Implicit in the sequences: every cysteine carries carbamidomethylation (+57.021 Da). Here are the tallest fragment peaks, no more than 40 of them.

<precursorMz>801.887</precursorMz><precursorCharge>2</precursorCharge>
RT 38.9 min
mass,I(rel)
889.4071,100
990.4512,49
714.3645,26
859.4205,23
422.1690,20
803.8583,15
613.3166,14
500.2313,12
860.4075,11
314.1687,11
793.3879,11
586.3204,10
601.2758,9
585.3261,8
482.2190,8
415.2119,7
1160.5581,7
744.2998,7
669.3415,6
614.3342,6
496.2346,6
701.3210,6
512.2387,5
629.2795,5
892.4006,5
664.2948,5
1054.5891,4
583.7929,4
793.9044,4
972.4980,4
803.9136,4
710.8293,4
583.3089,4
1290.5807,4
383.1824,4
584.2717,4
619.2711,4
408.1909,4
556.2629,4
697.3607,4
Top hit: ALEEGLTPQEICDK - 99%
Theoretical neutral mass: 1601.7607 Da; Bonds covered: 7 of 13; Order taken from the database: A1-E3, P8-Q9, E10-I11, C12-K14
Peak annotations:
y3	422.17
y5	664.29
y7	889.41
y8	990.45
y10	1160.56
b3	314.17
b5	500.23
b6	613.32
b7	714.36
b5-H2O	482.22
a6	585.33

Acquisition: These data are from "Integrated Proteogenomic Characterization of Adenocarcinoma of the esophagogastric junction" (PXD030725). Source species: Homo sapiens. Conditions of this sample: material: esophagogastric junction tissue. Proteolysis was carried out with trypsin. Instrument = autoflex.